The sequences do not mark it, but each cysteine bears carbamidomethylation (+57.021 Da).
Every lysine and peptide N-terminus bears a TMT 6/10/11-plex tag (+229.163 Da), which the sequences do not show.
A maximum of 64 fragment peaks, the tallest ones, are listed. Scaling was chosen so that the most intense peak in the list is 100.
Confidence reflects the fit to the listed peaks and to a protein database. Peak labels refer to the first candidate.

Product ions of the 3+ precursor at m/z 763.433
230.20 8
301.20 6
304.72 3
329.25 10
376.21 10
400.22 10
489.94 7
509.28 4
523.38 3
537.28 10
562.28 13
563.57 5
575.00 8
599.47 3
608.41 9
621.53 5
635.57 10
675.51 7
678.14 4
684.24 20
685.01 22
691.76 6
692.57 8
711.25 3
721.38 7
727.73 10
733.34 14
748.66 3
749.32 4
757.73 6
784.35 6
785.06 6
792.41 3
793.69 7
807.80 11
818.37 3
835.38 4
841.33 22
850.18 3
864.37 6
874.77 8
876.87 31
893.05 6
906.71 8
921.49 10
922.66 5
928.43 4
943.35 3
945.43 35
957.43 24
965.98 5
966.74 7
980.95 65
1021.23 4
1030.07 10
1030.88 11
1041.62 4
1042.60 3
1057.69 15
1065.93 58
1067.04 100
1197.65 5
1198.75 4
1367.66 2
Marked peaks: -
Potential peptides: no confident match
Measured neutral mass: 2287.277 Da

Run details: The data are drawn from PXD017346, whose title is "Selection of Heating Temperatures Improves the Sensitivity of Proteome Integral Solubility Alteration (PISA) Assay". The sample was taken from Homo sapiens. Sample details: material: cell line lysate. For digestion, trypsin was used. The instrument was Orbitrap Fusion, and the fragmentation method was CID. Fragment tolerance: 0.5 m/z.